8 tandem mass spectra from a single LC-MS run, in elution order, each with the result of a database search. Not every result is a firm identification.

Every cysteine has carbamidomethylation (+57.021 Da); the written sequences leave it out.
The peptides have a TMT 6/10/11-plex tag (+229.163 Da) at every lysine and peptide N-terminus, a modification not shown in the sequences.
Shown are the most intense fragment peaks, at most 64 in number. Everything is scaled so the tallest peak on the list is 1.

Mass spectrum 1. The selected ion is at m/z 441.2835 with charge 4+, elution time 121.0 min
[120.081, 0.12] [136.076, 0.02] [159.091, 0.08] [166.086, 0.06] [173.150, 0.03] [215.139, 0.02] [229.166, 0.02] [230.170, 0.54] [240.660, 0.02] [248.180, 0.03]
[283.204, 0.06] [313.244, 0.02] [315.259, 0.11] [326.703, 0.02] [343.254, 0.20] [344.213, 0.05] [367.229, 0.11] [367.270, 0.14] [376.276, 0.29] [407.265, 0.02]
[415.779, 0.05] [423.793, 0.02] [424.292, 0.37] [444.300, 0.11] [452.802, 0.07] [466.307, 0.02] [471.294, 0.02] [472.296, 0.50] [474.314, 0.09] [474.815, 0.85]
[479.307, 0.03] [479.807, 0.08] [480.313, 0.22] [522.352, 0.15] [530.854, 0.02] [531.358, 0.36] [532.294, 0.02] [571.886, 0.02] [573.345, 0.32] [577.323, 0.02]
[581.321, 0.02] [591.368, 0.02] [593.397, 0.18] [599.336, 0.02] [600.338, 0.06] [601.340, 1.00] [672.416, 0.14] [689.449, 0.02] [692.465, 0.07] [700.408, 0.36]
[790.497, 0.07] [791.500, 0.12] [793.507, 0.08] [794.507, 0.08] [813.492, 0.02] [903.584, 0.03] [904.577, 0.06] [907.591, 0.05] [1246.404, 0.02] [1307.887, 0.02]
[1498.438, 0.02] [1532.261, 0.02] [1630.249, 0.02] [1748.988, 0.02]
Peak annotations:
376.276 → y1
367.270 → y2++
424.292 → y3++
474.815 → y4++
531.358 → y5++
343.254 → b1
472.296 → b2
601.340 → b3
700.408 → b4
813.492 → b5
415.779 → y3-NH3++
466.307 → y4-NH3++
522.352 → y5-H2O++
571.886 → y6-H2O++
315.259 → a1
444.300 → a2
573.345 → a3
672.416 → a4
215.139 → internal LT
230.170 → cleaved tag
Call: LEEVLTNKK picked at isotope +1
Reliability: 99%
Elemental formula: C71[13C]12H144N15[15N]3O22
Bonds covered: 8 of 8
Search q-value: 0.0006

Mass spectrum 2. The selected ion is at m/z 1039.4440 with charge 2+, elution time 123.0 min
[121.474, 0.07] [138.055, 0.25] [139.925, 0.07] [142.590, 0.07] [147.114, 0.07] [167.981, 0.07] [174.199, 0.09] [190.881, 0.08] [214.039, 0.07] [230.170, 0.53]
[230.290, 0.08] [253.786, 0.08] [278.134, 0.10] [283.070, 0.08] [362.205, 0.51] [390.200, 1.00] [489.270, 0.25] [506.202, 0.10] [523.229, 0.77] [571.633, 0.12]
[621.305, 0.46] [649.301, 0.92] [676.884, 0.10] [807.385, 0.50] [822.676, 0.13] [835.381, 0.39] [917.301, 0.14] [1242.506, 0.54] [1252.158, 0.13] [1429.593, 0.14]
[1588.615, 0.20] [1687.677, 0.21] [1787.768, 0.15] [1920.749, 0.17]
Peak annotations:
523.229 → y4
1242.506 → y11
1588.615 → y13
1687.677 → y14
390.200 → b1
489.270 → b2
649.301 → b3
835.381 → b4
506.202 → y4-NH3
362.205 → a1
621.305 → a3
807.385 → a4
230.170 → cleaved tag
Call: CVCWPGYTGEDCSTR picked at isotope +1
Reliability: 90%
Elemental formula: C83[13C]4H130N23[15N]O29S3
Bonds covered: 5 of 14
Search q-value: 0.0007

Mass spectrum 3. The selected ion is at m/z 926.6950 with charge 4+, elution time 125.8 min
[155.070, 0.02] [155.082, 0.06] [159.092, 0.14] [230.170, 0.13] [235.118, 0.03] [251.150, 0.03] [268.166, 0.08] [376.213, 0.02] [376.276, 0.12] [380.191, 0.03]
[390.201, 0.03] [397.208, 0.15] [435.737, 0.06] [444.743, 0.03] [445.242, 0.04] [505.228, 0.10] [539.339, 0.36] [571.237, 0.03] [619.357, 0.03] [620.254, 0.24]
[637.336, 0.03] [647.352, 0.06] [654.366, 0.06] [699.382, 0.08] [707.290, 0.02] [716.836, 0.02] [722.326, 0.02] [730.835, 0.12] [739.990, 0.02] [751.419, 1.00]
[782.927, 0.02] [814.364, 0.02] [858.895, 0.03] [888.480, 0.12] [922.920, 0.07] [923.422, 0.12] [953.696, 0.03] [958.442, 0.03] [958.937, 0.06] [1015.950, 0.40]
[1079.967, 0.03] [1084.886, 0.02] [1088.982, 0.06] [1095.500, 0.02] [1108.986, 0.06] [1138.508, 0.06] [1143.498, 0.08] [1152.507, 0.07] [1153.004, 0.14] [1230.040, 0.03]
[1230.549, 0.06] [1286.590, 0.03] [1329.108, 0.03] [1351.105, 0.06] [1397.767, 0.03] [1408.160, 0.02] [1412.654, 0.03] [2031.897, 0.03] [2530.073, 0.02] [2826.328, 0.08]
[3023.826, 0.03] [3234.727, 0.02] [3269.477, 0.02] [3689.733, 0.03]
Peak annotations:
376.276 → y1
539.339 → y2
654.366 → y3
751.419 → y4
376.213 → y4++
888.480 → y5
444.743 → y5++
1397.767 → y10
699.382 → y10++
390.201 → b1
505.228 → b2
620.254 → b3
707.290 → b4
730.835 → b11++
922.920 → b15++
958.442 → b16++
1015.950 → b17++
1108.986 → b18++
1152.507 → b19++
637.336 → y3-NH3
435.737 → y5-H2O++
722.326 → b11-NH3++
814.364 → b13-NH3++
1143.498 → b19-H2O++
155.082 → internal PG
235.118 → internal HP
251.150 → internal LH
268.166 → internal PGL
380.191 → internal ELH
397.208 → internal PGLE
571.237 → internal PSAEAD
647.352 → internal PGLELH
159.092 → immonium W
230.170 → cleaved tag
445.242 → y5++ 13C
923.422 → b15++ 13C
958.937 → b16++ 13C
1153.004 → b19++ 13C
Call: CDDSPRTPSNTPSAEADWSPGLELHPDYK picked at isotope +3
Reliability: 98%
Elemental formula: C154[13C]8H244N40[15N]2O55S
Bonds covered: 15 of 28
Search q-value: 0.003

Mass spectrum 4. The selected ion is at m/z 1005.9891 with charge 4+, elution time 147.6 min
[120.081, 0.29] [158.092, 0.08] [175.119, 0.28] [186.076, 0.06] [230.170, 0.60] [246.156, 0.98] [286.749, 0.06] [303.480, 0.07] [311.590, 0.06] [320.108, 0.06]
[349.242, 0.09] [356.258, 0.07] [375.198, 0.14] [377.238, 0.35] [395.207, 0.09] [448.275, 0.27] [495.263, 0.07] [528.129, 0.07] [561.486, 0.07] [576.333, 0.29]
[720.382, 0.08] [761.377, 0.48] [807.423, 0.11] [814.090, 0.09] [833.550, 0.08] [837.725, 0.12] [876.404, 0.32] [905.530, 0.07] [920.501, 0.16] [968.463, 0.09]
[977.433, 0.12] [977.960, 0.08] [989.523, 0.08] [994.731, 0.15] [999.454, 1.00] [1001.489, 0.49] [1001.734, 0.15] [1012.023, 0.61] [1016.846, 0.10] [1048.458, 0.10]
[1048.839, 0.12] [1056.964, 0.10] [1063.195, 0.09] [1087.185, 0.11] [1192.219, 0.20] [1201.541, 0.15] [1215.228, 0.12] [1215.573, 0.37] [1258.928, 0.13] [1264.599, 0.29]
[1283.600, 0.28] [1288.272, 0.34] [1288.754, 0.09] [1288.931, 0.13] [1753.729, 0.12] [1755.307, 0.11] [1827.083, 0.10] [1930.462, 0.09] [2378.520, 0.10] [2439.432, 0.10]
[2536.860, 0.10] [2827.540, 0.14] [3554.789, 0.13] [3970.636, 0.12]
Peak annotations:
175.119 → y1
246.156 → y2
375.198 → y3
761.377 → y7
876.404 → y8
999.454 → y18++
1056.964 → y19++
1215.228 → y34+++
377.238 → b1
448.275 → b2
576.333 → b3
720.382 → b5
807.423 → b6
920.501 → b7
1012.023 → b17++
1048.839 → b27+++
1087.185 → b28+++
1258.928 → b33+++
158.092 → y1-NH3
1201.541 → y11-NH3
1048.458 → y19-NH3++
989.523 → b8-H2O
349.242 → a1
1001.489 → parent-NH3++++
120.081 → immonium F
230.170 → cleaved tag
1001.734 → parent-NH3++++ 13C
1215.573 → y34+++ 13C
Call: FAQGSSLSFAAVDRLQDSGTFQCVARDDVTGEEAR picked at isotope +1
Reliability: 90%
Elemental formula: C167[13C]4H268N49[15N]O60S
Bonds covered: 13 of 34
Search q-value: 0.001

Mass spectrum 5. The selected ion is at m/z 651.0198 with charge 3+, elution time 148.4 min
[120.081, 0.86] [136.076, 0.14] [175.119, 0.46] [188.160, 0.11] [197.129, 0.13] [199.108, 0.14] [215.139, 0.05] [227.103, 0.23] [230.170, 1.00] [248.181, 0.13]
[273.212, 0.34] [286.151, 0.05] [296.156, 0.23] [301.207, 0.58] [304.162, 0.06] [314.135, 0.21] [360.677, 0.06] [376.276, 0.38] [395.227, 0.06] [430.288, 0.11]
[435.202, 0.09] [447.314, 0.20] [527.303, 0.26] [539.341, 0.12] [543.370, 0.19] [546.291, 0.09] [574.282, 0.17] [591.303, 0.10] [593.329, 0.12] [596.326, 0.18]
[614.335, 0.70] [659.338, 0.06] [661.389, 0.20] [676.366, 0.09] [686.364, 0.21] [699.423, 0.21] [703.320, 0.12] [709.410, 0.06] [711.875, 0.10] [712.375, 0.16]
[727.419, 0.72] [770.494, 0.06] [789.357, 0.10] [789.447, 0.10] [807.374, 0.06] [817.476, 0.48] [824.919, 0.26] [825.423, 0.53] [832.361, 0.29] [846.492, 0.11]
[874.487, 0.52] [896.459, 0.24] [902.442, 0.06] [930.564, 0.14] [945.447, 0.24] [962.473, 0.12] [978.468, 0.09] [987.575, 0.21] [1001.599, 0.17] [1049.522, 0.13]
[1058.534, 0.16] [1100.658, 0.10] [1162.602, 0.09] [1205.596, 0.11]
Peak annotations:
175.119 → y1
304.162 → y2
591.303 → y4
296.156 → y4++
360.677 → y5++
962.473 → y7
711.875 → y11++
824.919 → y13++
301.207 → b1
527.303 → b3
614.335 → b4
727.419 → b5
874.487 → b6
987.575 → b7
1100.658 → b8
286.151 → y2-H2O
574.282 → y4-NH3
703.320 → y5-NH3
832.361 → y6-NH3
945.447 → y7-NH3
1058.534 → y8-NH3
1205.596 → y9-NH3
596.326 → b4-H2O
709.410 → b5-H2O
273.212 → a1
699.423 → a5
846.492 → a6
199.108 → internal PE-CO
227.103 → internal PE
314.135 → internal PES
120.081 → immonium F
230.170 → cleaved tag
712.375 → y11++ 13C
825.423 → y13++ 13C
Call: APESLFLLEEMRER picked at isotope +2
Reliability: 99%
Elemental formula: C83[13C]4H142N21[15N]O26S
Bonds covered: 11 of 13
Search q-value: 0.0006

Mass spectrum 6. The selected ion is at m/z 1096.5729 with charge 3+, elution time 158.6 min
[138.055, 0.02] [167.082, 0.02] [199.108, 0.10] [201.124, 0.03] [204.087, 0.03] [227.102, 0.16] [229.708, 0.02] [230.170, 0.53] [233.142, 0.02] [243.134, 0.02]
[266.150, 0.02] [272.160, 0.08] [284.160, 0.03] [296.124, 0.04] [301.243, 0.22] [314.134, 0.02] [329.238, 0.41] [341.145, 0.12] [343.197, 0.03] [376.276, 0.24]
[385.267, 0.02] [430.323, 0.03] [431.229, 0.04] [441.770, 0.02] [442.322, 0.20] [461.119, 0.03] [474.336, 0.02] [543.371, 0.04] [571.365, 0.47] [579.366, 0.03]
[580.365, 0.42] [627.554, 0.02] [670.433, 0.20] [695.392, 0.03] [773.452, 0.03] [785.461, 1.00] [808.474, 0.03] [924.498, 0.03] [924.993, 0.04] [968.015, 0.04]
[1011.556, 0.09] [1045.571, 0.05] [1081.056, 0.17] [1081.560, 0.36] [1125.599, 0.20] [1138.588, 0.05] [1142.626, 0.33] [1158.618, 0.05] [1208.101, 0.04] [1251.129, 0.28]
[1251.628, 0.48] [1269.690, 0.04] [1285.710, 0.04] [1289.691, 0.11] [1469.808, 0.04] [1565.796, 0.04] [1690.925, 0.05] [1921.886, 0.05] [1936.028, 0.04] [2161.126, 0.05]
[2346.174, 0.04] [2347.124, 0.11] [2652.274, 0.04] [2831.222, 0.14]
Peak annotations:
376.276 → y1
580.365 → y3
695.392 → y4
808.474 → y5
1285.710 → y9
924.498 → y15++
968.015 → y16++
2161.126 → y18
1081.056 → y18++
1251.129 → y21++
329.238 → b1
442.322 → b2
571.365 → b3
670.433 → b4
785.461 → b5
1011.556 → b7
1125.599 → b8
301.243 → a1
543.371 → a3
199.108 → internal PE-CO
201.124 → internal IS
227.102 → internal PE
243.134 → internal LE
272.160 → internal AIS
296.124 → internal PES-H2O
314.134 → internal PES
341.145 → internal PEN
343.197 → internal AISA
230.170 → cleaved tag
924.993 → y15++ 13C
1081.560 → y18++ 13C
1251.628 → y21++ 13C
Call: VLEVDPENPESSAGYAISAYRLDGFK picked at isotope +2
Reliability: 99%
Elemental formula: C142[13C]8H231N33[15N]2O47
Bonds covered: 14 of 25
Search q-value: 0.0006

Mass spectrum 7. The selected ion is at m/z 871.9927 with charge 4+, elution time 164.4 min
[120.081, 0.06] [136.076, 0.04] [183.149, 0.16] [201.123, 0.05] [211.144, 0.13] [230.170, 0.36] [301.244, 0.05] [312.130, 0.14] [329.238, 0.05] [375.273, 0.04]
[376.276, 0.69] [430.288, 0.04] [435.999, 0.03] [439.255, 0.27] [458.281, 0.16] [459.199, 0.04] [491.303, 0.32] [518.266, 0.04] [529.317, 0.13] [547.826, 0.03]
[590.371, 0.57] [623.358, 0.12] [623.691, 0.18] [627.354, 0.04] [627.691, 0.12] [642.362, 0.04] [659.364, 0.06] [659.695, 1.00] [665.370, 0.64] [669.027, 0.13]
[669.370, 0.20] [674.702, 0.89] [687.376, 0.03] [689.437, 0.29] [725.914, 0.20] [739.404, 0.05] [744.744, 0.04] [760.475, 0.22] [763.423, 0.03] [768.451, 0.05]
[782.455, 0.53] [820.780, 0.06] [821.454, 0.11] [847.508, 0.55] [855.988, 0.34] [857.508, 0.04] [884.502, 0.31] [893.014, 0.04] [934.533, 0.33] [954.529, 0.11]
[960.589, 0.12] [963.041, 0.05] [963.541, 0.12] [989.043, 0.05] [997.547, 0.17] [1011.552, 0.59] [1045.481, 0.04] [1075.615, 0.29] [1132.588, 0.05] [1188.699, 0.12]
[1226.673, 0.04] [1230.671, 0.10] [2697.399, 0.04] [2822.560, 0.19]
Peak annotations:
376.276 → y1
491.303 → y2
590.371 → y3
689.437 → y4
760.475 → y5
847.508 → y6
960.589 → y7
1075.615 → y8
1188.699 → y9
329.238 → b1
458.281 → b2
529.317 → b3
547.826 → b8++
669.370 → b10++
725.914 → b11++
782.455 → b12++
855.988 → b13++
884.502 → b14++
301.244 → a1
430.288 → a2
183.149 → internal PL-CO
201.123 → internal IS
211.144 → internal PL
439.255 → internal PLLD
120.081 → immonium F
230.170 → cleaved tag
Call: VEAPQALRENILFGM[Oxidation]GNPLLDISAVVDK picked at isotope +1
Reliability: 70%
Alternatives: VEAPQALRENILFGMGNP[Oxidation]LLDISAVVDK picked at isotope +1 (15%); something unlisted (15%)

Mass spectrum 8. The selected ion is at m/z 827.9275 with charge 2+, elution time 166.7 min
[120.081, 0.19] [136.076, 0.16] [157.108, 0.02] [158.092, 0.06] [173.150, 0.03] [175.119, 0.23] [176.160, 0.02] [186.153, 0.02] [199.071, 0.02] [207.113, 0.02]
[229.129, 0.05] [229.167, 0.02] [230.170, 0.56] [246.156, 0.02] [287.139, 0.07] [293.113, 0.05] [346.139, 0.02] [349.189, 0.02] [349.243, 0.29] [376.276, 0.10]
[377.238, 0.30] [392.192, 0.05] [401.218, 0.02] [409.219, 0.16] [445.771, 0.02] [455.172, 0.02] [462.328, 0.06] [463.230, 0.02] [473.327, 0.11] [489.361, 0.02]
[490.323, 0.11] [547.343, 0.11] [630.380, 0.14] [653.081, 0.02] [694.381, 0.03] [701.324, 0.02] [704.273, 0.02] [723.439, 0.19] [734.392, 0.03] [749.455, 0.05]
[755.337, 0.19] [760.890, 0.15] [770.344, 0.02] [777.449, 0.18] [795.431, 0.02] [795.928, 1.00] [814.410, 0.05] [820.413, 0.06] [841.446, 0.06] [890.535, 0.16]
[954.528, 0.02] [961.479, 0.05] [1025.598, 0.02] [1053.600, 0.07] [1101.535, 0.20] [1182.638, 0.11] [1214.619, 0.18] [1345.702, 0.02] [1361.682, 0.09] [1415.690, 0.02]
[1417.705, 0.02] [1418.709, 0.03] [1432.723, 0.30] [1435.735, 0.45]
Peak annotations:
175.119 → y1
246.156 → y2
409.219 → y3
701.324 → y5
814.410 → y6
961.479 → y7
377.238 → b1
490.323 → b2
547.343 → b3
694.381 → b4
841.446 → b5
954.528 → b6
157.108 → y1-H2O
158.092 → y1-NH3
229.129 → y2-NH3
392.192 → y3-NH3
1101.535 → y9-CH4SO
1214.619 → y10-CH4SO
630.380 → b4-CH4SO
777.449 → b5-CH4SO
890.535 → b6-CH4SO
1053.600 → b7-CH4SO
1182.638 → b8-CH4SO
1345.702 → b9-CH4SO
349.243 → a1
462.328 → a2
795.928 → parent-CH4SO++
120.081 → immonium F
136.076 → immonium Y
230.170 → cleaved tag
Call: FLGM[Oxidation]FLYEYAR
Reliability: 99%
Elemental formula: C77[13C]4H116N15[15N]O19S
Bonds covered: 9 of 10
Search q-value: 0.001

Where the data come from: This one is from Homo sapiens. Conditions of this sample: material: lung tissue; clinical group: never-smoker lung adenocarcinoma without EGFR or ALK alteration; extract: tryptic peptides, high-pH reversed-phase fraction, global proteome; fraction: 12. Protease used: trypsin. Instrument: Q Exactive; fragmentation: HCD.